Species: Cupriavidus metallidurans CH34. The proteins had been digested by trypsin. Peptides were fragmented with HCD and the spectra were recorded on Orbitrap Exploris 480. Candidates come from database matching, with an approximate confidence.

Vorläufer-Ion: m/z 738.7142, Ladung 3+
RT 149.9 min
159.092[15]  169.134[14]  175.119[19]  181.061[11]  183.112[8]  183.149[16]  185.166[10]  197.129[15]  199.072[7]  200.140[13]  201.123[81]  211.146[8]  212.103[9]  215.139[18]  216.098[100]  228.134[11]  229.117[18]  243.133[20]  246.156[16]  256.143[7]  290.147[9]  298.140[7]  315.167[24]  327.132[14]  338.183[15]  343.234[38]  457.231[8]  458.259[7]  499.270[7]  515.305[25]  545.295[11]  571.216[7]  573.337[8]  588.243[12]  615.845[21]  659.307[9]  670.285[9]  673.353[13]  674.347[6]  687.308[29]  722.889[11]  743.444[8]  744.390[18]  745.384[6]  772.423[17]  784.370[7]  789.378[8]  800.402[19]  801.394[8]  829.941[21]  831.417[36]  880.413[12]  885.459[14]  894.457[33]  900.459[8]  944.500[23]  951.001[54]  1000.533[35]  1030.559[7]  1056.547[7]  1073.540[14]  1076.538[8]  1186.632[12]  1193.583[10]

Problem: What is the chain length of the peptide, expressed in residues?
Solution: Peptide length = 20 residues.

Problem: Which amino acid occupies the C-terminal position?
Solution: K = lysine.

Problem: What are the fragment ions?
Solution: a2 at 201.12 | b2 at 229.12 | PND internal at 327.13 | y3 at 343.23 | y4 at 458.26 | y5 at 545.30 | PNDFN internal at 588.24 | y6 at 673.35 | PNDFNV internal at 687.31 | y7 at 744.39 | y8 at 831.42 | y9 at 944.50 | y10 at 1073.54 | y11 at 1186.63

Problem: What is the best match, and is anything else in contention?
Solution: {"DLPNDFNVIIEISAQSDPVK": "99%"}